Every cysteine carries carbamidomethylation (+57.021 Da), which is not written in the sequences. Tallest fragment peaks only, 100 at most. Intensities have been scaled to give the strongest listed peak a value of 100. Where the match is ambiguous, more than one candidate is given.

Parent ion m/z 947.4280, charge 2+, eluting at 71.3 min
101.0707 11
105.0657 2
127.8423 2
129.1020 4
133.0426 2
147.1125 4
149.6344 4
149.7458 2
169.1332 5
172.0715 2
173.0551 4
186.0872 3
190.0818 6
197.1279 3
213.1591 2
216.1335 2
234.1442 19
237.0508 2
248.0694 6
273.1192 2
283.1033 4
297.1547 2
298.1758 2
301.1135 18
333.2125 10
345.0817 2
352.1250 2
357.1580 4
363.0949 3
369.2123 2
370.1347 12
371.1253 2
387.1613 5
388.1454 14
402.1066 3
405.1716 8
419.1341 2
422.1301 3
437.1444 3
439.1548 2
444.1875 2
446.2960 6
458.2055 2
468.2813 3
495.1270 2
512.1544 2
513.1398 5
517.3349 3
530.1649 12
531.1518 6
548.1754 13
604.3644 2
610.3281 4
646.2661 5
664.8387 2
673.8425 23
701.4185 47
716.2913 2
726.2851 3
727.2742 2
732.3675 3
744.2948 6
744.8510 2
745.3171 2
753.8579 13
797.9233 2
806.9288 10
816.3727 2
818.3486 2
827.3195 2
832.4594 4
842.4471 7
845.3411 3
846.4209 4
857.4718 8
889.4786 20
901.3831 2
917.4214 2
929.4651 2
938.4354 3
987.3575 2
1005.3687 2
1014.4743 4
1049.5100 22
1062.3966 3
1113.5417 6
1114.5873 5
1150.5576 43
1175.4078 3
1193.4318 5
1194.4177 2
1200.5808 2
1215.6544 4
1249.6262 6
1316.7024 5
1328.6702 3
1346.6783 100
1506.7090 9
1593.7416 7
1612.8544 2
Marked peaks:
1346.6783	y13
701.4185	y7
1150.5576	y11
673.8425	y13(2+)
1049.5100	y10
889.4786	y9
234.1442	y2
301.1135	b3
388.1454	b4
753.8579	y14(2+)
548.1754	b5
530.1649	b5-H2O
370.1347	b4-H2O
101.0707	Imm-Q
333.2125	y3
1506.7090	y14
1593.7416	y15
744.2948	b7
1249.6262	y12
446.2960	y4
248.0694	int SC
531.1518	b5-NH3
1193.4318	b11
646.2661	int PVTCGM
169.1332	int PV-CO
147.1125	y1
357.1580	int CPV
832.4594	y8
173.0551	b2
283.1033	b3-H2O
129.1020	y1-H2O
726.2851	b7-H2O
845.3411	b8
186.0872	int GQ
1328.6702	y13-H2O
197.1279	int PV
1062.3966	b10
468.2813	int PSALV
517.3349	y5
727.2742	b7-NH3
444.1875	int SCPV
369.2123	int PSAL
298.1758	int PVT
458.2055	int CPVT
1005.3687	b9
273.1192	a3
604.3644	y6
133.0426	Imm-C(cam)
664.8387	y13-H2O(2+)
213.1591	int LV
216.1335	y2-H2O
987.3575	b9-H2O
744.8510	y14-H2O(2+)
Ranking: {"DGQSCPVTCGMPSALVSK": 0.99}
PTMs: only the fixed ones
Chemical formula: C76H128N22O28S3
Error: -0.8 ppm
Bonds covered: 16 of 17
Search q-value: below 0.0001
Precursor neutral mass: 1892.841 Da

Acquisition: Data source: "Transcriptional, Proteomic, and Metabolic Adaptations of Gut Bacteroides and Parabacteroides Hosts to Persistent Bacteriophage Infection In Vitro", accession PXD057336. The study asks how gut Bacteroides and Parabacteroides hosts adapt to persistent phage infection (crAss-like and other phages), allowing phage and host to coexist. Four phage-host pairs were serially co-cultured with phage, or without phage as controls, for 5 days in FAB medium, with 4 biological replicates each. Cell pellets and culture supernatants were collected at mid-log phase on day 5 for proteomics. Protein cleavage by trypsin. The fragmentation method was HCD, and the measurements were made on Orbitrap Exploris 480.